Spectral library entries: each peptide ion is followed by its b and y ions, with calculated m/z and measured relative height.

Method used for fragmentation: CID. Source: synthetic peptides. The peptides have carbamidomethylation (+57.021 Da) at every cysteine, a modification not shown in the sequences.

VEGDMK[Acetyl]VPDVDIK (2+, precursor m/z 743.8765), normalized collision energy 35
productMz: 229.118 | relInt: 10 | assignment: b2; productMz: 260.197 | relInt: 40 | assignment: y2; productMz: 375.224 | relInt: 40 | assignment: y3; productMz: 401.167 | relInt: 40 | assignment: b4; productMz: 474.292 | relInt: 60 | assignment: y4
productMz: 532.207 | relInt: 30 | assignment: b5; productMz: 543.797 | relInt: 20 | assignment: y9^2; productMz: 589.319 | relInt: 20 | assignment: y5; productMz: 629.821 | relInt: 40 | assignment: y11^2; productMz: 686.372 | relInt: 999 | assignment: y6
productMz: 694.342 | relInt: 30 | assignment: y12^2; productMz: 702.313 | relInt: 190 | assignment: b6; productMz: 785.440 | relInt: 310 | assignment: y7; productMz: 801.381 | relInt: 480 | assignment: b7; productMz: 955.546 | relInt: 160 | assignment: y8
productMz: 1013.461 | relInt: 40 | assignment: b9; productMz: 1086.586 | relInt: 80 | assignment: y9; productMz: 1112.529 | relInt: 60 | assignment: b10; productMz: 1201.613 | relInt: 20 | assignment: y10; productMz: 1227.556 | relInt: 80 | assignment: b11
productMz: 1258.635 | relInt: 90 | assignment: y11; productMz: 1340.640 | relInt: 40 | assignment: b12

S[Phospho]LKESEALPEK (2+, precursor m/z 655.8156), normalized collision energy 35
productMz: 276.155 | relInt: 70 | assignment: y2; productMz: 313.133 | relInt: 30 | assignment: b5^2; productMz: 373.208 | relInt: 999 | assignment: y3; productMz: 387.206 | relInt: 20 | assignment: y7^2; productMz: 409.185 | relInt: 20 | assignment: b3
productMz: 413.173 | relInt: 100 | assignment: b7^2; productMz: 451.727 | relInt: 40 | assignment: y8^2; productMz: 486.292 | relInt: 210 | assignment: y4; productMz: 515.774 | relInt: 500 | assignment: y9^2; productMz: 518.242 | relInt: 30 | assignment: b9^2
productMz: 538.227 | relInt: 30 | assignment: b4; productMz: 557.329 | relInt: 759 | assignment: y5; productMz: 572.316 | relInt: 659 | assignment: y10^2; productMz: 625.259 | relInt: 60 | assignment: b5; productMz: 686.372 | relInt: 110 | assignment: y6
productMz: 754.302 | relInt: 70 | assignment: b6; productMz: 773.404 | relInt: 330 | assignment: y7; productMz: 825.339 | relInt: 50 | assignment: b7; productMz: 902.447 | relInt: 909 | assignment: y8; productMz: 938.423 | relInt: 210 | assignment: b8
productMz: 1030.542 | relInt: 50 | assignment: y9; productMz: 1035.476 | relInt: 20 | assignment: b9; productMz: 1164.518 | relInt: 40 | assignment: b10

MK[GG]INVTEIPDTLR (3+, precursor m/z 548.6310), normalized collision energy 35
productMz: 301.169 | relInt: 360 | assignment: y5^2; productMz: 357.711 | relInt: 100 | assignment: y6^2; productMz: 374.186 | relInt: 10 | assignment: b2; productMz: 389.251 | relInt: 30 | assignment: y3; productMz: 401.218 | relInt: 100 | assignment: b6^2
productMz: 422.232 | relInt: 10 | assignment: y7^2; productMz: 465.739 | relInt: 280 | assignment: b7^2; productMz: 472.756 | relInt: 50 | assignment: y8^2; productMz: 487.270 | relInt: 20 | assignment: b3; productMz: 504.278 | relInt: 70 | assignment: y4
productMz: 522.281 | relInt: 569 | assignment: b8^2; productMz: 570.808 | relInt: 10 | assignment: b9^2; productMz: 601.330 | relInt: 999 | assignment: y5; productMz: 700.381 | relInt: 70 | assignment: b5; productMz: 714.414 | relInt: 100 | assignment: y6
productMz: 801.429 | relInt: 30 | assignment: b6; productMz: 843.457 | relInt: 80 | assignment: y7; productMz: 930.471 | relInt: 280 | assignment: b7; productMz: 944.505 | relInt: 10 | assignment: y8; productMz: 1043.573 | relInt: 80 | assignment: y9

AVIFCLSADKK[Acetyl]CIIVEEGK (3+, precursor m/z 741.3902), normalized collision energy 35
productMz: 284.197 | relInt: 70 | assignment: b3; productMz: 333.177 | relInt: 20 | assignment: y3; productMz: 394.232 | relInt: 10 | assignment: y7^2; productMz: 431.265 | relInt: 50 | assignment: b4; productMz: 462.219 | relInt: 30 | assignment: y4
productMz: 474.247 | relInt: 40 | assignment: y8^2; productMz: 553.289 | relInt: 40 | assignment: b10^2; productMz: 559.300 | relInt: 30 | assignment: y9^2; productMz: 561.288 | relInt: 140 | assignment: y5; productMz: 591.296 | relInt: 40 | assignment: b5
productMz: 623.347 | relInt: 60 | assignment: y10^2; productMz: 638.342 | relInt: 40 | assignment: b11^2; productMz: 674.372 | relInt: 350 | assignment: y6; productMz: 680.861 | relInt: 100 | assignment: y11^2; productMz: 704.380 | relInt: 130 | assignment: b6
productMz: 716.379 | relInt: 160 | assignment: y12^2; productMz: 718.357 | relInt: 170 | assignment: b12^2; productMz: 759.895 | relInt: 180 | assignment: y13^2; productMz: 774.899 | relInt: 130 | assignment: b13^2; productMz: 787.456 | relInt: 60 | assignment: y7
productMz: 791.412 | relInt: 40 | assignment: b7; productMz: 816.437 | relInt: 80 | assignment: y14^2; productMz: 831.441 | relInt: 130 | assignment: b14^2; productMz: 862.449 | relInt: 60 | assignment: b8; productMz: 880.976 | relInt: 80 | assignment: b15^2
productMz: 896.453 | relInt: 430 | assignment: y15^2; productMz: 945.497 | relInt: 40 | assignment: b16^2; productMz: 947.487 | relInt: 60 | assignment: y8; productMz: 969.987 | relInt: 919 | assignment: y16^2; productMz: 977.476 | relInt: 40 | assignment: b9
productMz: 1010.018 | relInt: 20 | assignment: b17^2; productMz: 1026.529 | relInt: 999 | assignment: y17^2; productMz: 1038.529 | relInt: 50 | assignment: b18^2; productMz: 1076.063 | relInt: 20 | assignment: y18^2; productMz: 1117.592 | relInt: 50 | assignment: y9
productMz: 1245.687 | relInt: 10 | assignment: y10; productMz: 1275.677 | relInt: 10 | assignment: b11; productMz: 1435.707 | relInt: 10 | assignment: b12

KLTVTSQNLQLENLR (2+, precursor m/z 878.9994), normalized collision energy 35
productMz: 288.203 | relInt: 50 | assignment: y2; productMz: 343.234 | relInt: 33 | assignment: b3; productMz: 379.724 | relInt: 33 | assignment: b7^2; productMz: 402.246 | relInt: 283 | assignment: y3; productMz: 442.302 | relInt: 133 | assignment: b4
productMz: 443.261 | relInt: 50 | assignment: y7^2; productMz: 493.287 | relInt: 50 | assignment: b9^2; productMz: 500.283 | relInt: 17 | assignment: y8^2; productMz: 531.289 | relInt: 433 | assignment: y4; productMz: 543.350 | relInt: 117 | assignment: b5
productMz: 557.317 | relInt: 17 | assignment: b10^2; productMz: 564.312 | relInt: 50 | assignment: y9^2; productMz: 607.828 | relInt: 50 | assignment: y10^2; productMz: 613.859 | relInt: 33 | assignment: b11^2; productMz: 630.382 | relInt: 133 | assignment: b6
productMz: 644.373 | relInt: 599 | assignment: y5; productMz: 658.352 | relInt: 117 | assignment: y11^2; productMz: 678.380 | relInt: 166 | assignment: b12^2; productMz: 707.886 | relInt: 50 | assignment: y12^2; productMz: 735.402 | relInt: 33 | assignment: b13^2
productMz: 758.441 | relInt: 250 | assignment: b7; productMz: 772.431 | relInt: 450 | assignment: y6; productMz: 791.944 | relInt: 100 | assignment: b14^2; productMz: 814.952 | relInt: 733 | assignment: y14^2; productMz: 885.515 | relInt: 266 | assignment: y7
productMz: 985.568 | relInt: 183 | assignment: b9; productMz: 999.558 | relInt: 649 | assignment: y8; productMz: 1113.626 | relInt: 266 | assignment: b10; productMz: 1127.617 | relInt: 316 | assignment: y9; productMz: 1214.649 | relInt: 849 | assignment: y10
productMz: 1226.710 | relInt: 200 | assignment: b11; productMz: 1315.696 | relInt: 999 | assignment: y11; productMz: 1355.753 | relInt: 250 | assignment: b12; productMz: 1414.765 | relInt: 266 | assignment: y12; productMz: 1469.796 | relInt: 17 | assignment: b13
productMz: 1515.812 | relInt: 366 | assignment: y13; productMz: 1582.880 | relInt: 100 | assignment: b14; productMz: 1628.897 | relInt: 83 | assignment: y14

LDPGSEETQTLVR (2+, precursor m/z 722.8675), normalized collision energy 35
productMz: 488.319 | relInt: 10 | assignment: y4; productMz: 599.267 | relInt: 50 | assignment: b6; productMz: 608.812 | relInt: 999 | assignment: y11^2; productMz: 616.378 | relInt: 20 | assignment: y5; productMz: 666.326 | relInt: 30 | assignment: y12^2
productMz: 846.468 | relInt: 20 | assignment: y7; productMz: 975.511 | relInt: 10 | assignment: y8

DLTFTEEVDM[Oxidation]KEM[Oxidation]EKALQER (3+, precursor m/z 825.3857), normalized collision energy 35
productMz: 330.166 | relInt: 86 | assignment: b3; productMz: 372.722 | relInt: 86 | assignment: y6^2; productMz: 432.220 | relInt: 57 | assignment: y3; productMz: 510.761 | relInt: 57 | assignment: y8^2; productMz: 545.304 | relInt: 114 | assignment: y4
productMz: 575.282 | relInt: 57 | assignment: y9^2; productMz: 578.282 | relInt: 57 | assignment: b5; productMz: 616.341 | relInt: 200 | assignment: y5; productMz: 639.330 | relInt: 114 | assignment: y10^2; productMz: 663.300 | relInt: 29 | assignment: b11^2
productMz: 707.325 | relInt: 86 | assignment: b6; productMz: 712.847 | relInt: 400 | assignment: y11^2; productMz: 727.821 | relInt: 371 | assignment: b12^2; productMz: 744.436 | relInt: 143 | assignment: y6; productMz: 770.361 | relInt: 371 | assignment: y12^2
productMz: 801.339 | relInt: 57 | assignment: b13^2; productMz: 836.367 | relInt: 29 | assignment: b7; productMz: 873.479 | relInt: 57 | assignment: y7; productMz: 884.416 | relInt: 371 | assignment: y14^2; productMz: 929.908 | relInt: 57 | assignment: b15^2
productMz: 935.436 | relInt: 143 | assignment: b8; productMz: 948.938 | relInt: 314 | assignment: y15^2; productMz: 999.461 | relInt: 999 | assignment: y16^2; productMz: 1020.514 | relInt: 57 | assignment: y8; productMz: 1021.969 | relInt: 57 | assignment: b17^2
productMz: 1050.463 | relInt: 57 | assignment: b9; productMz: 1072.996 | relInt: 657 | assignment: y17^2; productMz: 1085.998 | relInt: 29 | assignment: b18^2; productMz: 1123.519 | relInt: 514 | assignment: y18^2; productMz: 1149.557 | relInt: 57 | assignment: y9
productMz: 1150.519 | relInt: 86 | assignment: b19^2

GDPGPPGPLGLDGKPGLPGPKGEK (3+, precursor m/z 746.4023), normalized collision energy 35
productMz: 582.840 | relInt: 333 | assignment: y12^2; productMz: 907.512 | relInt: 500 | assignment: y19^2; productMz: 956.039 | relInt: 999 | assignment: y20^2; productMz: 984.549 | relInt: 500 | assignment: y21^2; productMz: 1033.076 | relInt: 167 | assignment: y22^2